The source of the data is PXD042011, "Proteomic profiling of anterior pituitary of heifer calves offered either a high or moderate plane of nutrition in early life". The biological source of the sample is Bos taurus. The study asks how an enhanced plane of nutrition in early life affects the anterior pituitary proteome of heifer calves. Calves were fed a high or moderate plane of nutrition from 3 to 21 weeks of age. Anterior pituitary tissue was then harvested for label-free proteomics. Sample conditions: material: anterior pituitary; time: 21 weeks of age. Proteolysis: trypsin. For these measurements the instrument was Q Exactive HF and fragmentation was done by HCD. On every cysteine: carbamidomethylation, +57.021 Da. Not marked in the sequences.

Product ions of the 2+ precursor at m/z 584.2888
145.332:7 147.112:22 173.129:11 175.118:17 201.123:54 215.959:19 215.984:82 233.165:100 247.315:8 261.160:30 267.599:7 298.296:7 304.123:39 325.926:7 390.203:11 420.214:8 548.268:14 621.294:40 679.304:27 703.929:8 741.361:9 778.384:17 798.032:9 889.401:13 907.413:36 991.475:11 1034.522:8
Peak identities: 147.112: y1, 233.165: a2, 261.160: b2, 390.203: b3, 420.214: y4, 548.268: y5, 679.304: y6, 778.384: y7, 889.401: y8-H2O, 907.413: y8
Possible sequences: {"FIEVMQGSEK": 0.99}
Modifications: none | Elemental formula: C51H82N12O17S | Precursor mass error: -1.0 ppm | Intensity explained: 45% | Bonds covered: 6 of 9 | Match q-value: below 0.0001 | From protein: RNA binding motif protein 12B (RBM12B, A0ABI0NWG1) | Organism: Bos taurus | Neutral mass: 1166.563 Da | Residues the ladder does not order: F1-I2, G7-E9